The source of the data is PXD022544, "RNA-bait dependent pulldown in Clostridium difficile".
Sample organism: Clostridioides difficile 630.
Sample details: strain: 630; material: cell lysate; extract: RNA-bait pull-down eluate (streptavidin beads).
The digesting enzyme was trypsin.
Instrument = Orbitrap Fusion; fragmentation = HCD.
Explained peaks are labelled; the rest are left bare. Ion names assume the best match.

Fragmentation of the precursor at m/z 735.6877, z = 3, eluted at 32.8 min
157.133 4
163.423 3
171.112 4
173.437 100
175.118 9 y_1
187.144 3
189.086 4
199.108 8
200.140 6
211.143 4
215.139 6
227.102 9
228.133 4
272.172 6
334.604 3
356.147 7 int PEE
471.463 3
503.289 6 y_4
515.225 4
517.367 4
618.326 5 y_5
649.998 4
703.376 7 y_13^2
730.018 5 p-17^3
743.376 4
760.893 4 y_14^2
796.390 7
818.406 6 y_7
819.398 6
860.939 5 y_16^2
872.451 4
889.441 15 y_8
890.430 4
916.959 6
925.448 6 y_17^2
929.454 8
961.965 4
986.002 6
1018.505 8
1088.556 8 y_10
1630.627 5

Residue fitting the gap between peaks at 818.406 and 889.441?
The gap comes to 71.035. The residue that fits is alanine (A), residue mass 71.037.

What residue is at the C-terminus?
Arginine [R].

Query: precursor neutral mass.
2204.041 Da, where the mass equals 3 times (m/z − 1.00728).

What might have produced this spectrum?
1. [-17.0265]-QFPEEADGLFAKAEADAKER	0.99

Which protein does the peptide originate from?
Pyruvate:ferredoxin oxidoreductase (pfo, Q183B6), residues 1151 to 1170.

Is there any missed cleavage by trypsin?
The enzyme failed to cut after K12 and K18, giving a count of 2.

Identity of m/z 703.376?
Ion: y_13^2. m/z: 703.376. Corresponds to the last 13 residues (GLFAKAEADAKER), charge 2+.